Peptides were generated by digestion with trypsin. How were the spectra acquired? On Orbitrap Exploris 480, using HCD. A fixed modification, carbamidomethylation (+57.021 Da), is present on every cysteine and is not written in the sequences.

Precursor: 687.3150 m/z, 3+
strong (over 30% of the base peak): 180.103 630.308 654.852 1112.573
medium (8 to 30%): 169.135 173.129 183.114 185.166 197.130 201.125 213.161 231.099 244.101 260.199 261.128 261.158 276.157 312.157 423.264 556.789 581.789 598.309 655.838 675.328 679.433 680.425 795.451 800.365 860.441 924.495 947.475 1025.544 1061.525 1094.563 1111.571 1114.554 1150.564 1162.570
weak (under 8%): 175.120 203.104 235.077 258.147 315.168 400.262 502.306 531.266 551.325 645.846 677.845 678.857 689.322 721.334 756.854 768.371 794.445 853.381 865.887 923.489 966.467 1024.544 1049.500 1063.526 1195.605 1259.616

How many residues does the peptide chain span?
19 residues.

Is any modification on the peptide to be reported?
Yes, the following: oxidation on M9.

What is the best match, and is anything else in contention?
VTEMSAGSM[Oxidation]SSSNKELEEK
Match confidence: 99%
Could also be: none

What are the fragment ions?
276.157  y2
203.104  y3²⁺
1063.526  y9
1150.564  y10
721.334  y13²⁺
756.854  y14²⁺
800.365  y15²⁺
865.887  y16²⁺
201.125  b2
258.147  y2-H2O
630.308  y5-NH3
768.371  y15-CH4SO²⁺
183.114  b2-H2O
312.157  b3-H2O
173.129  a2

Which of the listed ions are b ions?
b2.

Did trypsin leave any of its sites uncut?
Yes, 1; the enzyme did not cut after K14.

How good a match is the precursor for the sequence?
The m/z calculates to 687.3101, so the error is +7.1 ppm.

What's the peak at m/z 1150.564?
m/z 1150.564 is labelled y10, which refers to the last 10 residues (SSSNKELEEK), charge 1+.